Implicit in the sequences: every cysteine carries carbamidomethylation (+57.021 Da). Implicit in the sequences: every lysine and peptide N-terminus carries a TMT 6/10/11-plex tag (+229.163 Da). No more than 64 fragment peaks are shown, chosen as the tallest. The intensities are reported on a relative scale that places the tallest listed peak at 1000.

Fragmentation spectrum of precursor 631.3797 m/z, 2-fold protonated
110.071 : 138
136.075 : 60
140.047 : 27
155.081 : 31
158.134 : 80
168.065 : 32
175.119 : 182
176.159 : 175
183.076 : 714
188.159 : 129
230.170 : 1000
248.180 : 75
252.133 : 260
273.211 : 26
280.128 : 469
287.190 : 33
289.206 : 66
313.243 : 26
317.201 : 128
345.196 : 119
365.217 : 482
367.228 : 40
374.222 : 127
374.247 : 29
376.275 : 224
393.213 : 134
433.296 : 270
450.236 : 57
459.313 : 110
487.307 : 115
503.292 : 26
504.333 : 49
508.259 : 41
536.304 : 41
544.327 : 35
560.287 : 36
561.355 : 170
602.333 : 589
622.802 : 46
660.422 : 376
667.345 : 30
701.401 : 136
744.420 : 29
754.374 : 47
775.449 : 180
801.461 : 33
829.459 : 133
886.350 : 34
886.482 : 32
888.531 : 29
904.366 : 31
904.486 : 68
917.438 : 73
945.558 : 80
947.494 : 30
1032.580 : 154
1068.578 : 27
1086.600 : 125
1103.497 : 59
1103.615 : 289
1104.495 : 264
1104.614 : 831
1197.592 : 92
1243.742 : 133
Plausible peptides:
#1 SGIDVQGK (confidence 99%)
Mods: only the fixed ones
Formula: C49[13C]8H98N12[15N]2O17
Share of listed intensity explained: 39%
Bonds covered: 7 of 7
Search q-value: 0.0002
Source protein: C-1-tetrahydrofolate synthase, cytoplasmic (NEMVEDRAFT_v1g158170, A7RG51)
Protein's organism: Nematostella vectensis
Neutral mass: 1260.745 Da
Order not shown by the fragments: none
Annotated peaks: 376.275: y1, 433.296: y2, 561.355: y3, 660.422: y4, 775.449: y5, 888.531: y6, 945.558: y7, 317.201: b1, 374.222: b2, 487.307: b3, 602.333: b4, 701.401: b5, 829.459: b6, 886.482: b7, 544.327: y3-NH3, 289.206: a1, 459.313: a3, 801.461: a6, 230.170: whole tag

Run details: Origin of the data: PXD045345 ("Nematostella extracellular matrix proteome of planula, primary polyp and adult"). The sample material stems from Nematostella vectensis. Sample conditions: material: decellularized mesoglea (extracellular matrix). The sample was digested using trypsin. Source instrument: Q Exactive.